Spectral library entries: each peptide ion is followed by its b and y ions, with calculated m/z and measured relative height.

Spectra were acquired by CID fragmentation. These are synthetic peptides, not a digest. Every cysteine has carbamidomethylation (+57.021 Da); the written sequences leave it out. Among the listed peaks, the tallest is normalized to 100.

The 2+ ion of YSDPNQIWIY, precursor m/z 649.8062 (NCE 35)
182.081	1	y1
251.103	2	b2
295.165	24	y2
366.130	7	b3
463.182	6	b4
481.245	64	y3
577.225	5	b5
594.329	38	y4
705.284	42	b6
722.387	3	y5
818.368	100	b7
836.430	6	y6
933.483	6	y7
1004.447	59	b8
1048.510	1	y8
1117.531	48	b9

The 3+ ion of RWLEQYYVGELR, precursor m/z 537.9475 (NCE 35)
172.097	1	b2++
175.119	2	y1
287.171	7	y5++
288.203	3	y2
293.161	1	b4++
343.188	1	b2
357.190	3	b5++
368.703	10	y6++
417.246	5	y3
438.722	11	b6++
450.235	6	y7++
456.272	3	b3
474.267	69	y4
514.264	3	y8++
520.253	84	b7++
569.788	100	b8++
573.336	38	y5
578.785	1	y9++
585.314	4	b4
598.298	11	b9++
635.327	1	y10++
662.820	3	b10++
713.373	9	b5
719.362	5	b11++
736.399	15	y6
876.436	12	b6
899.462	3	y7
1027.521	1	y8
1039.500	10	b7
1138.568	1	b8
1324.632	1	b10

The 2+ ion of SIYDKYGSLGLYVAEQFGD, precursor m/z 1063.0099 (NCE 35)
338.135	5	y3
364.187	2	b3
466.193	12	y4
479.214	5	b4
514.258	2	b9++
595.236	11	y5
599.311	1	b11++
607.309	10	b5
666.273	41	y6
730.377	4	b13++
765.341	43	y7
770.372	30	b6
823.907	4	y15++
827.393	37	b7
830.417	7	b15++
881.420	9	y16++
894.446	12	b16++
914.425	31	b8
928.405	83	y8
962.952	73	y17++
967.980	22	b17++
996.491	16	b18++
1019.494	8	y18++
1027.510	91	b9
1041.489	16	y9
1084.531	7	b10
1098.510	58	y10
1197.615	88	b11
1211.594	27	y11
1298.626	22	y12
1355.648	29	y13
1360.678	65	b12
1459.747	100	b13
1518.711	21	y14
1530.784	34	b14
1646.806	7	y15
1659.826	24	b15
1761.833	4	y16
1787.885	10	b16
1924.896	1	y17
1934.953	1	b17

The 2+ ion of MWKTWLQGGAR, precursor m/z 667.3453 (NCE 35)
246.156	1	y2
301.174	1	y6++
303.178	1	y3
318.127	21	b2
360.199	13	y4
367.178	1	b5++
394.214	1	y7++
446.222	9	b3
488.258	19	y5
508.785	70	y9++
516.260	1	b8++
547.270	20	b4
580.289	1	b10++
601.342	42	y6
601.825	42	y10++
733.349	8	b5
787.421	55	y7
846.433	10	b6
888.469	100	y8
974.492	6	b7
1016.564	27	y9
1031.513	1	b8
1088.535	1	b9
1159.572	2	b10
1202.643	1	y10

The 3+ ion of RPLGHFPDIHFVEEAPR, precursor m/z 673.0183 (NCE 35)
254.161	2	b2
272.172	5	y2
281.166	1	b5++
301.151	1	y5++
343.209	13	y3
354.701	3	b6++
367.245	2	b3
403.227	1	b7++
424.219	2	y7++
424.267	2	b4
460.741	18	b8++
472.251	15	y4
492.749	36	y8++
517.283	9	b9++
561.326	12	b5
585.812	32	b10++
601.294	24	y5
606.804	3	y10++
655.330	40	y11++
659.346	36	b11++
700.362	57	y6
708.394	24	b6
708.880	24	b12++
728.865	4	y12++
773.402	17	b13++
797.394	1	y13++
805.447	7	b7
837.923	23	b14++
847.431	92	y7
873.442	9	b15++
882.447	2	y15++
920.474	100	b8
930.973	9	y16++
984.490	12	y8
1033.558	22	b9
1097.574	3	y9
1170.617	3	b10
1212.601	1	y10
1309.654	3	y11
1317.685	1	b11
1416.754	1	b12
1456.722	1	y12
1650.802	1	y14

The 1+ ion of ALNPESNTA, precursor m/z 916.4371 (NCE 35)
299.171	1	b3
305.146	1	y3
392.178	1	y4
396.224	1	b4
521.220	1	y5
525.267	11	b5
612.299	15	b6
618.273	100	y6
726.342	22	b7
732.316	36	y7
827.389	53	b8
845.400	1	y8

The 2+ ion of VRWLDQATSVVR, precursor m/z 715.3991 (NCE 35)
256.177	3	b2
274.187	1	y2
373.256	1	y3
435.235	1	b7++
438.233	1	y8++
442.256	2	b3
460.288	3	y4
485.759	1	b8++
529.275	1	b9++
555.340	4	b4
561.336	4	y5
587.814	1	y10++
628.343	1	b11++
632.373	5	y6
665.865	2	y11++
670.367	100	b5
760.431	97	y7
798.426	3	b6
869.463	2	b7
875.458	12	y8
970.510	2	b8
988.542	7	y9
1057.542	3	b9
1156.611	7	b10
1174.621	17	y10
1255.679	9	b11

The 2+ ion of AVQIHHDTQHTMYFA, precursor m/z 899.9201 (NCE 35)
299.171	2	b3
400.187	1	y3
401.204	1	b7++
412.255	1	b4
449.200	1	y7++
531.227	2	y4
549.314	7	b5
557.237	1	y9++
584.286	6	b10++
625.767	33	y10++
634.810	15	b11++
686.373	12	b6
694.296	1	y11++
700.330	35	b12++
750.838	6	y12++
769.334	11	y6
781.862	100	b13++
801.400	12	b7
814.867	3	y13++
855.396	78	b14++
864.402	3	y14++
902.448	1	b8
998.440	6	y8
1030.506	17	b9
1113.467	5	y9
1167.565	16	b10
1250.526	19	y10
1268.613	5	b11
1387.585	9	y11
1399.654	4	b12
1500.669	2	y12
1562.717	1	b13
1628.727	1	y13

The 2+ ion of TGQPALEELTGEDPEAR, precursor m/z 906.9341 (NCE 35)
287.135	2	b3
375.199	1	y3
384.188	1	b4
455.225	4	b5
472.251	49	y4
494.241	1	y9++
558.762	1	y10++
568.309	9	b6
587.278	27	y5
623.283	1	y11++
697.352	11	b7
715.344	1	y13++
716.321	11	y6
763.870	100	y14++
773.342	55	y7
826.394	9	b8
827.900	8	y15++
856.410	2	y16++
874.390	43	y8
939.478	19	b9
987.474	19	y9
1040.526	21	b10
1097.547	5	b11
1116.517	27	y10
1226.590	21	b12
1245.559	31	y11
1341.617	35	b13
1358.643	10	y12
1429.681	2	y13
1438.670	1	b14
1526.733	29	y14
1567.712	3	b15
1638.749	3	b16
1654.792	1	y15

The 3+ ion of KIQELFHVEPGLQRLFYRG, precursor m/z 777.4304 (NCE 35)
232.140	1	y2
242.186	1	b2
250.147	1	b4++
328.182	1	y5++
370.245	1	b3
380.224	1	b6++
395.204	1	y3
406.232	1	y6++
448.753	2	b7++
470.262	1	y7++
498.287	1	b8++
499.287	3	b4
526.804	1	y8++
542.272	2	y4
555.314	3	y9++
562.809	4	b9++
603.841	100	y10++
611.335	3	b10++
612.372	5	b5
655.356	6	y5
668.362	19	y11++
696.388	4	b12++
717.896	30	y12++
759.440	20	b6
760.417	13	b13++
786.426	34	y13++
811.457	1	y6
838.468	1	b14++
859.960	73	y14++
896.499	5	b7
916.502	43	y15++
939.516	1	y7
968.544	1	b16++
981.023	41	y16++
995.567	6	b8
1045.052	65	y17++
1052.600	1	y8
1101.595	25	y18++
1109.621	1	y9
1124.610	16	b9
1206.674	6	y10
1221.663	1	b10
1278.684	1	b11
1335.717	1	y11
1391.768	1	b12
1434.785	1	y12
1519.827	1	b13
1571.844	1	y13

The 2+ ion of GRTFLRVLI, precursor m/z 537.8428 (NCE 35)
214.130	12	b2
245.186	13	y2
288.169	3	b5++
307.223	1	y5++
315.178	7	b3
344.254	6	y3
366.219	54	b6++
415.753	25	b7++
431.281	6	y7++
462.246	10	b4
472.295	100	b8++
500.355	18	y4
509.332	47	y8++
575.330	8	b5
613.440	22	y5
731.431	5	b6
760.508	25	y6
830.500	4	b7
861.556	51	y7
943.584	10	b8